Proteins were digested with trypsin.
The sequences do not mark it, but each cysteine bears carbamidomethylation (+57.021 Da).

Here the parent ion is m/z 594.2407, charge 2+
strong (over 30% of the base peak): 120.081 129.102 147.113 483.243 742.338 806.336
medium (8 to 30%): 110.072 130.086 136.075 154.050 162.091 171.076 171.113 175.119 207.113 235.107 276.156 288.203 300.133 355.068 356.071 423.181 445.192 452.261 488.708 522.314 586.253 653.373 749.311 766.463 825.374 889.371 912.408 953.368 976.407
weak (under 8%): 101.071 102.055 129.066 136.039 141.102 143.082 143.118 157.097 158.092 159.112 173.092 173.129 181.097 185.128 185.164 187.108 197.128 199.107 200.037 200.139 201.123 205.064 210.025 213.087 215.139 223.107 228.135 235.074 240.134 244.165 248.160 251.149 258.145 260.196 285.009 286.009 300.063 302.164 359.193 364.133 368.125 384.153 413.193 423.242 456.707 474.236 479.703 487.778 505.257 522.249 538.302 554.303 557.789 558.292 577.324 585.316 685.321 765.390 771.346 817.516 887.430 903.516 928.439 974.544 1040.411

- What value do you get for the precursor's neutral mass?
  1186.467 Da, calculated as (m/z − 1.00728) × 2.

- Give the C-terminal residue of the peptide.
  K (lysine).

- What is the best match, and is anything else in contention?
  FSM[+15.9949]GYYM[+15.9949]EK
Assignment confidence: 99%

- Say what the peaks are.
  [(147.113, "y1"), (276.156, "y2"), (586.253, "y4"), (749.311, "y5"), (806.336, "y6"), (953.368, "y7"), (1040.411, "y8"), (235.107, "b2"), (129.102, "y1-H2O"), (130.086, "y1-NH3"), (258.145, "y2-H2O"), (359.193, "y3-CH4SO"), (685.321, "y5-CH4SO"), (742.338, "y6-CH4SO"), (889.371, "y7-CH4SO"), (976.407, "y8-CH4SO"), (364.133, "b3-H2O"), (207.113, "a2"), (368.125, "int(M[+15.9949]GY)"), (384.153, "int(GYY)"), (102.055, "imm E"), (120.081, "imm F"), (136.075, "imm Y")]